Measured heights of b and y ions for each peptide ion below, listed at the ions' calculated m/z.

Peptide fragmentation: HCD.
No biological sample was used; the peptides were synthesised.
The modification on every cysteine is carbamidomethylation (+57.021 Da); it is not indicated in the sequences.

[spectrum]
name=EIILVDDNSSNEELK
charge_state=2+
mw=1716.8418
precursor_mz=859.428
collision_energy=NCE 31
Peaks
147.113		90 "y_1"
243.134		999 "b_2"
260.197		80 "y_2"
356.218		719 "b_3"
389.239		100 "y_3"
469.302		180 "b_4"
518.282		110 "y_4"
632.325		90 "y_5"
719.357		150 "y_6"
806.389		140 "y_7"
920.432		290 "y_8"
1035.459		270 "y_9"
1150.486		979 "y_10"
1249.554		769 "y_11"
1362.638		519 "y_12"
1475.722		120 "y_13"

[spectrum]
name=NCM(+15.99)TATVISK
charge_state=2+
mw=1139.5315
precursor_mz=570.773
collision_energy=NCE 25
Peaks
147.113		140 "y_1"
234.145		719 "y_2"
275.081		689 "b_2"
347.229		360 "y_3"
422.116		150 "b_3"
433.736		50 "y_8++"
446.297		150 "y_4"
513.752		999 "y_9++"
523.164		70 "b_4"
547.345		310 "y_5"
594.201		60 "b_5"
618.382		330 "y_6"
695.249		50 "b_6"
719.430		689 "y_7"
794.317		70 "b_7"
866.465		839 "y_8"
907.401		70 "b_8"
1026.496		30 "y_9"

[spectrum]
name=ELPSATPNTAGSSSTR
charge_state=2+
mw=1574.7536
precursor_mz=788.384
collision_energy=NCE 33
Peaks
175.119		20 "y_1"
243.134		50 "b_2"
363.199		10 "y_3"
450.231		10 "y_4"
489.236		110 "y_10++"
498.256		10 "b_5"
537.263		20 "y_5"
539.760		50 "y_11++"
594.284		100 "y_6"
599.304		20 "b_6"
665.321		70 "y_7"
667.321		480 "y_14++"
723.863		20 "y_15++"
766.369		60 "y_8"
880.412		40 "y_9"
977.465		999 "y_10"
1078.512		200 "y_11"
1149.549		90 "y_12"
1236.582		90 "y_13"
1333.634		110 "y_14"

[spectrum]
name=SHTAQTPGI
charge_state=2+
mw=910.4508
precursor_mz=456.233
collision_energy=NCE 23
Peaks
132.102		70 "y_1"
189.123		20 "y_2"
225.098		50 "b_2"
286.176		999 "y_3"
313.648		30 "b_6++"
326.146		30 "b_3"
362.175		10 "b_7++"
387.224		110 "y_4"
390.685		40 "b_8++"
397.183		40 "b_4"
525.242		140 "b_5"
626.289		649 "b_6"
780.363		190 "b_8"

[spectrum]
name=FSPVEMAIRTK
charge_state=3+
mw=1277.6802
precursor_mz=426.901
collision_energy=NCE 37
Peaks
147.113		330 "y_1"
235.108		230 "b_2"
248.160		120 "y_2"
360.215		80 "y_6++"
404.262		210 "y_3"
474.271		120 "y_8++"
517.346		230 "y_4"
522.797		80 "y_9++"
588.383		519 "y_5"
719.423		629 "y_6"
848.466		999 "y_7"
947.534		390 "y_8"